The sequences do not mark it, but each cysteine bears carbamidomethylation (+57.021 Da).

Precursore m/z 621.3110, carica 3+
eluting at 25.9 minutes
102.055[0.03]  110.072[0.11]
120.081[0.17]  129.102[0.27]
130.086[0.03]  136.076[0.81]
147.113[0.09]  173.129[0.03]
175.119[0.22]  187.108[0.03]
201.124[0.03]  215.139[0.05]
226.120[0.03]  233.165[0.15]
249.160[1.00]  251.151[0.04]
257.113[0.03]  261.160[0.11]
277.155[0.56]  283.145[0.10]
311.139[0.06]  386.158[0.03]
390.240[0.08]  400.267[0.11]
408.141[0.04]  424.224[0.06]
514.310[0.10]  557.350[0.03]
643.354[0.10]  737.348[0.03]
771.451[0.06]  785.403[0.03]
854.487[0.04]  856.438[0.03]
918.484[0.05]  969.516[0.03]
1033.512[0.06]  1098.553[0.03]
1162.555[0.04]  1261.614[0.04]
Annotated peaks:
175.119  y1 +R
400.267  y3 +PK
514.310  y4 +N
643.354  y5 +E
771.451  y6 +K
918.484  y7 +M[Oxidation]
1033.512  y8 +D
1162.555  y9 +E
277.155  b2 +LY
390.240  b3 +L
854.487  y7-CH4SO
969.516  y8-CH4SO
1098.553  y9-CH4SO
1261.614  y10-CH4SO
249.160  a2
233.165  LF-CO internal
261.160  LF internal
283.145  FY-CO internal
311.139  FY internal
408.141  YED internal
424.224  YLF internal
102.055  imm. E
120.081  imm. F
136.076  imm. Y
Best match: LYLFYEDM[Oxidation]KENPKR
ID confidence: 99%
Other possibilities: none
Mods: oxidation on M8 | Chemical formula: C85H128N20O25S | Share of listed intensity explained: 82% | Backbone bonds with an ion: 10 of 13 | Neutral mass: 1860.911 Da

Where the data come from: The origin of the sample is Homo sapiens. Experimental condition: clinical group: histologically normal; time: adult; material: B cells; extract: basic reversed-phase peptide fractionation; method: basic reversed-phase fractionation, LTQ Orbitrap Velos; fraction: 06. Fragmentation technique: HCD.